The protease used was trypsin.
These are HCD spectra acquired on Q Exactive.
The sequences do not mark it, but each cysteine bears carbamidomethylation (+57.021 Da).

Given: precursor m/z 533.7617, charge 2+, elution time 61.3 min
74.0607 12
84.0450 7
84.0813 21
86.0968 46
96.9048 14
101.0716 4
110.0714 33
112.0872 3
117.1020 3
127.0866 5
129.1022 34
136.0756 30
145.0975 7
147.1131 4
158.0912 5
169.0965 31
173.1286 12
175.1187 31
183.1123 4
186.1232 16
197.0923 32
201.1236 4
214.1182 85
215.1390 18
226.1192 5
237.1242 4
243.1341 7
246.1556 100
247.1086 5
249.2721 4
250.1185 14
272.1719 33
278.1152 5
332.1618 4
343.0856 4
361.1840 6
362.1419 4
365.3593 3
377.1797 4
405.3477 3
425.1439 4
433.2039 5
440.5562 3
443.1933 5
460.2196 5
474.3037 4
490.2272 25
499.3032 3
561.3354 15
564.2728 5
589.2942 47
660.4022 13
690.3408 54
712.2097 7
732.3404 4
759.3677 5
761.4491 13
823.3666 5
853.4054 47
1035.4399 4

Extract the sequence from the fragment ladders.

For precursor m/z 533.7617 and charge 2+: neutral mass 1065.509 Da.

Beginning at water plus a proton (19.018), read the y ions from the C-terminus:
y1 175.1187: +156.1009 = R
y2 246.1556: +71.0369 = A
y3 361.1840: +115.0284 = D
y4 490.2272: +129.0432 = E
y5 589.2942: +99.0670 = V
y6 690.3408: +101.0466 = T
y7 853.4054: +163.0646 = Y
Beyond the last y ion, up to the whole peptide (MH+): 213.11 = a gap (could be G + R, or N + V, in either order)

b ions read from the N-terminal end; the starting point is a proton (1.007):
b2 214.1182: +213.1109 = a gap (could be G + R, or N + V, in either order)
b3 377.1797: +163.0615 = Y

Result: <gap 213.1109>YTVEDAR, incomplete where a mass is shown.

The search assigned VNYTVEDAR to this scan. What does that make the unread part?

Gap 213.1109 -> VN (213.111)
The peptide's calculated mass is 1065.509 Da.

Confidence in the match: 99%
Annotated peaks: immonium T = 74.0607; immonium E-H2O = 84.0450; immonium R-NH3 = 112.0872; immonium Y = 136.0756; y_1-NH3+ = 158.0912; int(TV-CO) = 173.1286; y_1+ = 175.1187; int(TV-H2O) = 183.1123; a_2+ = 186.1232; b_2-NH3+ = 197.0923; int(TV) = 201.1236; b_2+ = 214.1182; y_2+ = 246.1556; int(NY-CO) = 250.1185; int(NY) = 278.1152; y_3+ = 361.1840; b_3+ = 377.1797; b_4-H2O+ = 460.2196; y_4+ = 490.2272; y_5+ = 589.2942; y_6+ = 690.3408; y_7+ = 853.4054